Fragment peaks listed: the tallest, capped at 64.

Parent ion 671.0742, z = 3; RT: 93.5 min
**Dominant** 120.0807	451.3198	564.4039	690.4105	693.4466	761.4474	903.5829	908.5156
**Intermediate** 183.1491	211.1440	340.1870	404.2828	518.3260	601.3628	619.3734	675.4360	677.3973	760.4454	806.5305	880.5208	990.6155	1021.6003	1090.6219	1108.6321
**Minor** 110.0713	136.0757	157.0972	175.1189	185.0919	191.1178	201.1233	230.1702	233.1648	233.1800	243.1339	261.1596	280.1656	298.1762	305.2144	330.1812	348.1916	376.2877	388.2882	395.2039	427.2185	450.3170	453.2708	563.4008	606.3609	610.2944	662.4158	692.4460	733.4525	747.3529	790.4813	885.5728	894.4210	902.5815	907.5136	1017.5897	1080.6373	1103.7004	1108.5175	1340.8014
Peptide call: [TMTpro]-VNTAAFLSPLELK[TMTpro]
Chance of being right: 99%
Precursor mass error: -0.1 ppm | Explained intensity: 91% | Cleavages seen: 12 of 12 | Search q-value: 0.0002
Assigned peaks: 761.4474 b(5), 120.0807 imm F, 908.5156 b(6), 903.5829 y(5), 690.4105 b(4), 451.3198 y(1), 564.4039 y(2), 693.4466 y(3), 619.3734 b(3), 183.1491 int(PL-CO), 806.5305 y(4), 1021.6003 b(7), 990.6155 y(6), 1108.6321 b(8), 340.1870 int(PLE), 211.1440 int(PL), 1090.6219 b(8)-H2O, 880.5208 a(6), 404.2828 b(1), 601.3628 b(3)-H2O, 675.4360 y(3)-H2O, 518.3260 b(2), 305.2144 intact tag, 427.2185 int(SPLE), 662.4158 a(4), 185.0919 int(SP), 298.1762 int(LSP), 733.4525 a(5), 201.1233 int(LS), 330.1812 int(FLS-H2O), 348.1916 int(FLS), 157.0972 int(SP-CO), 243.1339 int(LE), 233.1648 int(FL-CO), 261.1596 int(FL), 280.1656 int(LSP-H2O), 1080.6373 a(8), 885.5728 y(5)-H2O, 1103.7004 y(7), 376.2877 a(1), 453.2708 int(PLEL)

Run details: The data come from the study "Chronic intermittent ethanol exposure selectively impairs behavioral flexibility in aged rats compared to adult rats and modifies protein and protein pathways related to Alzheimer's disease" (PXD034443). Organism(s): Rattus norvegicus. Experimental condition: material: hippocampus; time: young adult (8 weeks old at start); tmt mix: ethanol gavage and water gavage rats; fraction: 16. Digestion enzyme: trypsin. Measured on Q Exactive HF.